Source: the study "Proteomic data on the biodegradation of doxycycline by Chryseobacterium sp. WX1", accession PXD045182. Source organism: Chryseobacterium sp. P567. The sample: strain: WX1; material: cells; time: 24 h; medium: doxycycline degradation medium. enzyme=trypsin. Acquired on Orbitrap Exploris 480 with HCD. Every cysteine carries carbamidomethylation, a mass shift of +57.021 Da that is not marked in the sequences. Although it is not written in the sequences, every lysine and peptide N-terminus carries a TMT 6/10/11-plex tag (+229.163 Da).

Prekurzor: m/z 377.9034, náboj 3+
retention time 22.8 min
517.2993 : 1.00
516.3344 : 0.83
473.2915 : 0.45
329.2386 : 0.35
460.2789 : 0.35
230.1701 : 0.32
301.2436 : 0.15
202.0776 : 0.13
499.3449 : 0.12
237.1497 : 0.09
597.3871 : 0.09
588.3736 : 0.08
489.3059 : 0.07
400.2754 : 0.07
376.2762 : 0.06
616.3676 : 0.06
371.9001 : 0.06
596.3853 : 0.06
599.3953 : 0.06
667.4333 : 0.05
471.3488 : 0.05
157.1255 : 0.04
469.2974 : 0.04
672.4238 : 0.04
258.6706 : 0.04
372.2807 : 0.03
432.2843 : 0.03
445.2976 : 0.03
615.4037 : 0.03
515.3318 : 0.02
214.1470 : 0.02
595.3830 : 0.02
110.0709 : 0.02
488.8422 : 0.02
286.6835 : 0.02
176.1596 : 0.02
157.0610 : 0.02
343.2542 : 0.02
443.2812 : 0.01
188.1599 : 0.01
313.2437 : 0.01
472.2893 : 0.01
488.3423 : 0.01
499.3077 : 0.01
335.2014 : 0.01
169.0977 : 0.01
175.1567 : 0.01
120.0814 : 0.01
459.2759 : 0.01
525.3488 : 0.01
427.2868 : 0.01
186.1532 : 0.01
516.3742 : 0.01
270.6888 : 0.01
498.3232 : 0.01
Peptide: VMGVAS[Dehydrated]K, 90%
Elemental formula: C45[13C]8H92N10[15N]2O12S; Stretches of unproven order: none
Interpreted peaks: 517.2993 b3 | 516.3344 y3 | 329.2386 b1 | 460.2789 b2 | 230.1701 whole tag | 301.2436 a1 | 597.3871 y4-18 | 588.3736 a4 | 489.3059 a3 | 376.2762 y1 | 616.3676 b4 | 371.9001 prec-18^3 | 672.4238 y5 | 258.6706 y3^2 | 432.2843 a2 | 445.2976 y2 | 615.4037 y4 | 214.1470 y2-18^2 | 499.3077 y3-17 | 427.2868 y2-18 | 498.3232 y3-18